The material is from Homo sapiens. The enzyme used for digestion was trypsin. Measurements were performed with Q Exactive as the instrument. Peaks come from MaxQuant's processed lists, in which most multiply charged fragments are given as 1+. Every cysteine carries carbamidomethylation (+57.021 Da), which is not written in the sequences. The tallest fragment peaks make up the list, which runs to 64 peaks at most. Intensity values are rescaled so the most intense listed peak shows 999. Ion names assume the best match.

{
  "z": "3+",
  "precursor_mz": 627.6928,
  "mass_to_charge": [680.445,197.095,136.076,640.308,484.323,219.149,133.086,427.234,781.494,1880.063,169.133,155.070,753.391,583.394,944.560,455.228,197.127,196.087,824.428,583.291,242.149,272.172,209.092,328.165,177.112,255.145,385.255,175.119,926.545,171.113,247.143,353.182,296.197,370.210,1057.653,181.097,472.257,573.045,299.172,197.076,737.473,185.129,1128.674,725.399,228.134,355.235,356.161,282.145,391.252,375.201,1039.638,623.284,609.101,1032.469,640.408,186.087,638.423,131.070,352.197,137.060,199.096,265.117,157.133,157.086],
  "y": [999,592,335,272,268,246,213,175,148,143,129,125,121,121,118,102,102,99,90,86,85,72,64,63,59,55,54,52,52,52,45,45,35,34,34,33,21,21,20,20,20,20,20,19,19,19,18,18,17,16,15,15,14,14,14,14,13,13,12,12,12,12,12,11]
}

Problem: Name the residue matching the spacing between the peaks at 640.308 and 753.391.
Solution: gap=113.083; residue=leucine or isoleucine (L/I); residue mass=113.084

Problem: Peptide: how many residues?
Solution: Residue count: 17.

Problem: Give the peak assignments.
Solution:
| m/z | ion |
|---|---|
| 175.119 | y1 |
| 272.172 | y2 |
| 385.255 | y3 |
| 484.323 | y4 |
| 583.394 | y5 |
| 680.445 | y6 |
| 781.494 | y7 |
| 391.252 | y7++ |
| 944.560 | y8 |
| 1057.653 | y9 |
| 1128.674 | y10 |
| 209.092 | b2 |
| 356.161 | b3 |
| 455.228 | b4 |
| 583.291 | b5 |
| 640.308 | b6 |
| 753.391 | b7 |
| 824.428 | b8 |
| 255.145 | y2-NH3 |
| 926.545 | y8-H2O |
| 1039.638 | y9-H2O |
| 623.284 | b6-NH3 |
| 181.097 | a2 |
| 328.165 | a3 |
| 427.234 | a4 |
| 725.399 | a7 |
| 157.133 | int(LA-CO) |
| 169.133 | int(PV-CO) |
| 171.113 | int(GL) |
| 185.129 | int(LA) |
| 186.087 | int(QG) |
| 197.127 | int(PV) |
| 219.149 | int(FV-CO) |
| 228.134 | int(VQ) |
| 242.149 | int(GLA) |
| 247.143 | int(FV) |
| 265.117 | int(YT) |
| 296.197 | int(PVV) |
| 299.172 | int(QGL) |
| 355.235 | int(GLAL) |
| 370.210 | int(QGLA) |
| 375.201 | int(FVQ) |
| 472.257 | int(PFVQ) |
| 136.076 | imm Y |

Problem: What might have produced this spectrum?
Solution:
- [-17.0265]-QPFVQGLALYTPVVLPR [99%]

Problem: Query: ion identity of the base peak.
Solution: At m/z 680.445: y6, corresponding to the last 6 residues (PVVLPR), charge 1+.

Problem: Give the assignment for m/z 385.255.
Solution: mz=385.255; ion=y3; description=the last 3 residues (LPR), charge 1+

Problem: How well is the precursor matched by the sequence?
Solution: The computed m/z is 627.6926; the error is therefore +0.3 ppm.

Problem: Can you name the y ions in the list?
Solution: y1, y2, y3, y4, y5, y6, y7, y8, y9 and y10.